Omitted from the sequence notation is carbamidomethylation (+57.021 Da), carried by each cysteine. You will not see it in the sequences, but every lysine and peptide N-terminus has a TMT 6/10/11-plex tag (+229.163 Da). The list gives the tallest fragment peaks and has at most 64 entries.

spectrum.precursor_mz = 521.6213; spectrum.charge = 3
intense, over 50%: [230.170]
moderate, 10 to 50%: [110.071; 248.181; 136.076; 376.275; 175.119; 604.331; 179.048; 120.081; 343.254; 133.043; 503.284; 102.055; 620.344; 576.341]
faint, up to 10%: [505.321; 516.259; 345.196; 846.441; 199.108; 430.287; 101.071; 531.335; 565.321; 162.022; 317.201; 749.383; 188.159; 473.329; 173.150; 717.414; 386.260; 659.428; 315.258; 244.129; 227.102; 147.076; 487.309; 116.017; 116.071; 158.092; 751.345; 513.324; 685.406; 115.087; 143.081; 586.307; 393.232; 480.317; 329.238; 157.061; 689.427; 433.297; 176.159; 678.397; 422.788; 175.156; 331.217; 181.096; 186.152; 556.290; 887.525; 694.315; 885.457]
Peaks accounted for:
y(1) +K: 376.275
y(2) +E: 505.321
y(3) +D: 620.344
y(4) +E: 749.383
y(5) +P: 846.441
b(1) +I: 343.254
b(2) +C: 503.284
b(3) +T: 604.331
b(4) +L: 717.414
y(2)-H2O: 487.309
a(1): 315.258
a(3): 576.341
imm E: 102.055
imm C(cam): 133.043
intact tag: 230.170
ID: ICTLPEDEK (confidence 0.99)
Chemical formula: C62[13C]8H117N13[15N]2O22S
Theoretical neutral mass: 1561.8427 Da
Error: -0.4 ppm
Cleavages seen: 8 of 8
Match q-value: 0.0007
Specificity: one end was not made by the enzyme
Order taken from the database: none

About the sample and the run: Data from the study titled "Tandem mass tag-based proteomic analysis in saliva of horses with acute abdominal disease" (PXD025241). Source species: Equus caballus. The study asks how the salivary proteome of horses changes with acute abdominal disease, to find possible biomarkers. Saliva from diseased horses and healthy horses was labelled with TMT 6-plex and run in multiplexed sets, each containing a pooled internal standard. Sample details: material: saliva; mixed conditions: acute abdominal disease and healthy horses with pooled internal standard. Digestion of the proteins employed trypsin. Acquired on Q Exactive Plus.